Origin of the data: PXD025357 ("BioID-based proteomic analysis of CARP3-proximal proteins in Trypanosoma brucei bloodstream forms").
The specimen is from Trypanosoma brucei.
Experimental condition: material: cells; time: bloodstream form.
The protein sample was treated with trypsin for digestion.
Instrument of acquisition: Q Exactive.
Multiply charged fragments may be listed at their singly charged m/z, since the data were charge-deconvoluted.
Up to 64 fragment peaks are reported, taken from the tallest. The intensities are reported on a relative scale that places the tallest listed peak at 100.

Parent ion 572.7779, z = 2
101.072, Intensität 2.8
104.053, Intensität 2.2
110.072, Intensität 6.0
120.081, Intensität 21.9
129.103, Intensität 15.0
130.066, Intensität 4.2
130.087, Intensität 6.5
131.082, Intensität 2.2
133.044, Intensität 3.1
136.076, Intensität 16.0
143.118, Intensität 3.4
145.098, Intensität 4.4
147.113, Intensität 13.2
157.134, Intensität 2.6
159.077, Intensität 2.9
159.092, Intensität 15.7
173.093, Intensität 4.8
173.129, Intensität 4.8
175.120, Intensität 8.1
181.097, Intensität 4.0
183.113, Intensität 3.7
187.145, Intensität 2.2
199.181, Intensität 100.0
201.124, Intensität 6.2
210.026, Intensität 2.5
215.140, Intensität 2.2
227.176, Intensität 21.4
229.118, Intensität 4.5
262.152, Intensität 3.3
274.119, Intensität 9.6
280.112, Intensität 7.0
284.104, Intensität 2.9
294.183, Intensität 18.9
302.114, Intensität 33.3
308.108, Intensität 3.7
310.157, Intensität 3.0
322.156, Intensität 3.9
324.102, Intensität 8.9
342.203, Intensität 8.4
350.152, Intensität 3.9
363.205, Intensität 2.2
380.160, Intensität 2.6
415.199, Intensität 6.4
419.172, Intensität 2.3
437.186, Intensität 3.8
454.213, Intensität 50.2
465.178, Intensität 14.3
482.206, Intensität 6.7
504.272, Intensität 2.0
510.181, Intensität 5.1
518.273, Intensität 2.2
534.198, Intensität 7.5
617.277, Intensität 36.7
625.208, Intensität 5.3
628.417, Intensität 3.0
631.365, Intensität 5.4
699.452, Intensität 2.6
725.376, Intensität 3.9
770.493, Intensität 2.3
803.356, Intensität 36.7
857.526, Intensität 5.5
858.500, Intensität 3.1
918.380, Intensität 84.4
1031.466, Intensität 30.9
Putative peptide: ILDWYC[Carbamidomethyl]FK
Confidence: firm
Elemental formula: C56H77N11O13S
Theoretical neutral mass: 1143.5423 Da
Precursor mass error: -0.9 ppm
Bonds covered: 7 of 7
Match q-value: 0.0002
Residues whose order the peaks leave open: none
Labelled peaks:
120.081,imm(F)
129.103,y1-H2O
130.087,y1-NH3
133.044,imm(C(cam))
136.076,imm(Y)
147.113,y1
159.092,imm(W)
199.181,a2
201.124,int. LD-CO
227.176,b2
229.118,int. LD
274.119,int. DW-CO
280.112,int. C[Carbamidomethyl]F-CO
294.183,y2
302.114,int. DW
308.108,int. C[Carbamidomethyl]F
322.156,int. WY-CO
324.102,int. YC[Carbamidomethyl]
342.203,b3
350.152,int. WY
415.199,int. LDW
437.186,y3-NH3
454.213,y3
465.178,int. DWY
510.181,int. WYC[Carbamidomethyl]
617.277,y4
625.208,int. DWYC[Carbamidomethyl]
803.356,y5
918.380,y6
1031.466,y7